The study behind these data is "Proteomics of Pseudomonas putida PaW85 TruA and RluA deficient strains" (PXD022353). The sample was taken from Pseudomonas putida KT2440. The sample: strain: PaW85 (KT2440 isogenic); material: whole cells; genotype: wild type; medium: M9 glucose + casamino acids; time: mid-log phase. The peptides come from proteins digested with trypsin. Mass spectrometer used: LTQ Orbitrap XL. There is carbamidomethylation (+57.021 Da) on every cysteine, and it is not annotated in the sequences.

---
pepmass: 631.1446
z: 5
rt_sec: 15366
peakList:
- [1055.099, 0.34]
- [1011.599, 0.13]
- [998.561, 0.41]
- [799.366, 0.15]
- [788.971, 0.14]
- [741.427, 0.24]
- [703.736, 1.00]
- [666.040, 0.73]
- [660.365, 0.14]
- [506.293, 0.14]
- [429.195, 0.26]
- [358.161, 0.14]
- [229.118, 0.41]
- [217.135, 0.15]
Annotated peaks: 788.971 -> y13 2+ | 998.561 -> y17 2+ | 666.040 -> y17 3+ | 1055.099 -> y18 2+ +L | 703.736 -> y18 3+ | 741.427 -> y19 3+ +I | 229.118 -> b2 +DI | 358.161 -> b3 +E | 429.195 -> b4 +A
Putative peptide: DIEAIGAEMILGNTFHLWLRPGTEVIKK - probable
PTMs: none | Chemical formula: C144H231N37O40S | Explained intensity: 84% | Bond coverage: 7 of 27 | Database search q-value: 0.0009 | Source protein: Queuine tRNA-ribosyltransferase (tgt, Q88PL7) | Species: Pseudomonas putida